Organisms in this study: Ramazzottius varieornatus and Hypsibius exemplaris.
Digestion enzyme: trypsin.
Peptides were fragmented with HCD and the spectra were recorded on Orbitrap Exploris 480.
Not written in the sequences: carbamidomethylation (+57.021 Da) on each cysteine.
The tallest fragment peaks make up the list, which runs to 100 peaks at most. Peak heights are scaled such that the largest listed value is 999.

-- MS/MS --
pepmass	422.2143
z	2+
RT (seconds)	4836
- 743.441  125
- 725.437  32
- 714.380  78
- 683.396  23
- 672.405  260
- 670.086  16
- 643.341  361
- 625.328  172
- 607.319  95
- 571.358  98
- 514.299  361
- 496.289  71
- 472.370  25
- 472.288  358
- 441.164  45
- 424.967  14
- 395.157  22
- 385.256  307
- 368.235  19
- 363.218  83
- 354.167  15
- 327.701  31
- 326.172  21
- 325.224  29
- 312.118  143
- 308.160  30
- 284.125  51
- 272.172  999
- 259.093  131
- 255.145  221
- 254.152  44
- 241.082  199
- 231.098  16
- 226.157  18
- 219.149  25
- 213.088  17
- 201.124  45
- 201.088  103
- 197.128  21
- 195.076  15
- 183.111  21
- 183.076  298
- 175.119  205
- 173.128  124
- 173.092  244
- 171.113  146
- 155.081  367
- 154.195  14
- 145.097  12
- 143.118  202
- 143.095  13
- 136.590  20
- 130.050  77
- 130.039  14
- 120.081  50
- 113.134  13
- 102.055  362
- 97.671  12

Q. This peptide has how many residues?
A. The peptide has 7 residues.

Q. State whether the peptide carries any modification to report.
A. No, none to report.

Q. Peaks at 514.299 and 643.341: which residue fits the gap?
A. Subtraction gives 129.042, which matches the residue mass of glutamate (E) (129.043).

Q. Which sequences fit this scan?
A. EAEEIPR
P(correct): 99%

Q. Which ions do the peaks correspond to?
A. 175.119 y1; 272.172 y2; 385.256 y3; 514.299 y4; 643.341 y5; 714.380 y6; 201.088 b2; 255.145 y2-17; 496.289 y4-18; 625.328 y5-18; 183.076 b2-18; 312.118 b3-18; 441.164 b4-18; 102.055 a1; 173.092 a2; 231.098 int EE-28; 241.082 int EE-18; 259.093 int EE